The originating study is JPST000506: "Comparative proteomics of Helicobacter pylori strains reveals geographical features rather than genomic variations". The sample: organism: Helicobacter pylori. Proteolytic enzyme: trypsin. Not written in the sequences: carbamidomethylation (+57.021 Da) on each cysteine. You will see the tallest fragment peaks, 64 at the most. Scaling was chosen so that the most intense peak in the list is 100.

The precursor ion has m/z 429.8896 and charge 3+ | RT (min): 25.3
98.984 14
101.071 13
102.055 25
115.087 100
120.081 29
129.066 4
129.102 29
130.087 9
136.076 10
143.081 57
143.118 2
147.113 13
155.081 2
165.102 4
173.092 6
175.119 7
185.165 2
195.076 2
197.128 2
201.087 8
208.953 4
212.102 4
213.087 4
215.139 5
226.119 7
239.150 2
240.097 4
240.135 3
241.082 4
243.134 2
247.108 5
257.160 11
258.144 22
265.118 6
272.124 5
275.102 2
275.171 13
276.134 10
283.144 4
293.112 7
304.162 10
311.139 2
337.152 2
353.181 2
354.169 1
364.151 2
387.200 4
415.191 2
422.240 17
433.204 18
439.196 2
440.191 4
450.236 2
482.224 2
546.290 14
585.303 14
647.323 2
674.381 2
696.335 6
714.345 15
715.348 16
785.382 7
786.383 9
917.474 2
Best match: QEIENKIEER
Reliability: 0.90
Mods: none
Theoretical neutral mass: 1286.6466 Da
Share of listed intensity explained: 17%
Backbone bonds with an ion: 6 of 9
Protein match: Cysteine--tRNA ligase (cysS, P41259)
Protein positions: 417-426
Taxon: Helicobacter pylori
Neutral mass: 1286.647 Da
Fragment matches:
- immonium E, 102.055
- y3, 433.204
- y4, 546.290
- a1, 101.071
- y2, 304.162
- y1, 175.119
- b2-H2O, 240.097
- b2-NH3, 241.082
- b4-H2O, 482.224
- y7-H2O²⁺, 450.236
- y5, 674.381
- y3-H2O, 415.191
- b3-H2O, 353.181
- y7, 917.474
- b3-NH3, 354.169
Likely also present: AAEYFQK [z=2] - b2 143.081, y1 147.113, b3 272.124, y2 275.171, y3 422.240, y4 585.303, y5 714.345, y6 785.382